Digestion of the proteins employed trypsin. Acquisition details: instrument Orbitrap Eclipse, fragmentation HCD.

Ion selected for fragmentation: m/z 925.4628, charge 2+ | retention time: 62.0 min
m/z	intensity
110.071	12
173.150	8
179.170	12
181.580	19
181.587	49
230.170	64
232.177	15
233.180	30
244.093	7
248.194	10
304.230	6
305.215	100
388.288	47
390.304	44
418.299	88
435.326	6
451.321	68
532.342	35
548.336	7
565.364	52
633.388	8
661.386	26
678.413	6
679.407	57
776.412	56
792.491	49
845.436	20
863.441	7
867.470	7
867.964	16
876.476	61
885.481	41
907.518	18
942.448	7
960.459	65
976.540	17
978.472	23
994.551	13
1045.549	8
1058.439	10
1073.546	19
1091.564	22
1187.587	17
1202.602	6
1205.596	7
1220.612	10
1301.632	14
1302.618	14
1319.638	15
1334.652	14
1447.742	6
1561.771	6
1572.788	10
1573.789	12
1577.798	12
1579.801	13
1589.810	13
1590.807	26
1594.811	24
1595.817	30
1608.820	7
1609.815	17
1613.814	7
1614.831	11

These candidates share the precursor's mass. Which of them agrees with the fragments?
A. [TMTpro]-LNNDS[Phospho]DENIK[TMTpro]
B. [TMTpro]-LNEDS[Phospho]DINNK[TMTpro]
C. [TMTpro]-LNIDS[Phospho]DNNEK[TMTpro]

The answer is B.

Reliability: 0.99
Peaks accounted for: 244.093: int NE | 305.215: whole tag | 390.304: a1 | 418.299: b1 | 451.321: y1 | 532.342: b2 | 548.336: y2-NH3 | 565.364: y2 | 633.388: a3 | 661.386: b3 | 679.407: y3 | 776.412: b4 | 792.491: y4 | 845.436: b5-H3PO4 | 876.476: p-H3PO4++ | 907.518: y5 | 960.459: b6-H3PO4 | 976.540: y6-H3PO4 | 1058.439: b6 | 1073.546: b7-H3PO4 | 1091.564: y7-H3PO4 | 1187.587: b8-H3PO4 | 1220.612: y8-H3PO4 | 1301.632: b9-H3PO4 | 1334.652: y9-H3PO4